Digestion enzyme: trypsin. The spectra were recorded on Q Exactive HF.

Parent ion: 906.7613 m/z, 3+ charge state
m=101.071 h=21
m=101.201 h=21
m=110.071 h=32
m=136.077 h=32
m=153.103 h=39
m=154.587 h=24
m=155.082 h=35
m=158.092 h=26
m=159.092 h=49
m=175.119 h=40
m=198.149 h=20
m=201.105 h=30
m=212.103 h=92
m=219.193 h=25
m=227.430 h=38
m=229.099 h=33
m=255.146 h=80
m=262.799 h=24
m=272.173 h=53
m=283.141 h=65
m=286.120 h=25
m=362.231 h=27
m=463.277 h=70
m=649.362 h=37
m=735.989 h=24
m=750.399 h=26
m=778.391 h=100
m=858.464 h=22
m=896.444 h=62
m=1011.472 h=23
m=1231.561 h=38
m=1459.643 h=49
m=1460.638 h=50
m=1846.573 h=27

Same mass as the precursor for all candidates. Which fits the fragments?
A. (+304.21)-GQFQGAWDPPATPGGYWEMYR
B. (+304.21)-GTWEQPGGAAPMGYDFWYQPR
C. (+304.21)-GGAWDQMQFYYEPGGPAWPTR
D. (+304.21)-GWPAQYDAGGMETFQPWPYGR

(+304.21)-GTWEQPGGAAPMGYDFWYQPR (B). Matched b and y ions by option: 2 for A, 9 for B, 2 for C and 2 for D.

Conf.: firm, 99%
Peaks accounted for: 101.071 imm Q, 136.077 imm Y, 155.082 PG internal, 158.092 y1-NH3, 159.092 imm W, 175.119 y1, 201.105 PM-CO internal, 212.103 PGG internal, 229.099 PM internal, 255.146 y2-NH3, 272.173 y2, 283.141 QPG internal, 362.231 b1, 463.277 b2, 649.362 b3, 896.444 y6, 1011.472 y7, 1231.561 y9, 1459.643 y11, 1460.638 y11 isotope